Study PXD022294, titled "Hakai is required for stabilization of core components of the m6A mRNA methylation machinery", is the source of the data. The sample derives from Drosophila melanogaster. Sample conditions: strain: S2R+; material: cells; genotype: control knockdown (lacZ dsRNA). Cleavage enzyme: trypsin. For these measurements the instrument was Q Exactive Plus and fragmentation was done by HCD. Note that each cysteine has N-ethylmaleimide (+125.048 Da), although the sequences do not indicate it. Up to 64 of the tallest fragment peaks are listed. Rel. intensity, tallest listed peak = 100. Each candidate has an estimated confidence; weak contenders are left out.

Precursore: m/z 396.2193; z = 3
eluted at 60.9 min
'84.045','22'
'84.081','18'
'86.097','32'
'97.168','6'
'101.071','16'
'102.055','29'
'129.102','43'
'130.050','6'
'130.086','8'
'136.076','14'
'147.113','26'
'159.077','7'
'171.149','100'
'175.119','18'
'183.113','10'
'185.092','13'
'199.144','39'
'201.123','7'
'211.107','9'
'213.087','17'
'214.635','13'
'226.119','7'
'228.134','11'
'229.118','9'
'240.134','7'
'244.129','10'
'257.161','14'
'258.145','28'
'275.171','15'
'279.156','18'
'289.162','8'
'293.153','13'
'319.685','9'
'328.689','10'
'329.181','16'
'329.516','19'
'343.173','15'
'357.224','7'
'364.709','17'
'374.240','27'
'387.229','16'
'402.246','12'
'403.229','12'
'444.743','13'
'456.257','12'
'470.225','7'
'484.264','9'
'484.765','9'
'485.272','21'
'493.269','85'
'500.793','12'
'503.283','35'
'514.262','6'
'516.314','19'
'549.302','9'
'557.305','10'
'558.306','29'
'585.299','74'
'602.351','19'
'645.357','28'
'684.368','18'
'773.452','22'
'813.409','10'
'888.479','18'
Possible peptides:
- ADRLEVEVQK, firm
Modified residues: none
Precursor mass error: +0.6 ppm
Bonds covered: 9 of 9
Organism: Drosophila melanogaster
Precursor neutral mass: 1185.636 Da
Fragment annotation:
84.045	E-H2O immonium
84.081	K-NH3 immonium
86.097	L/I immonium
101.071	Q immonium
102.055	E immonium
129.102	y1-H2O
130.086	y1-NH3
147.113	y1
159.077	a2
257.161	y2-H2O
258.145	y2-NH3
275.171	y2
293.153	b5 2+
343.173	b3
374.240	y3
456.257	b4
485.272	y4-H2O
500.793	y8 2+
503.283	y4
514.262	DRLE internal
549.302	y9-H2O 2+
557.305	a5
558.306	y9 2+
585.299	b5
602.351	y5
684.368	b6
813.409	b7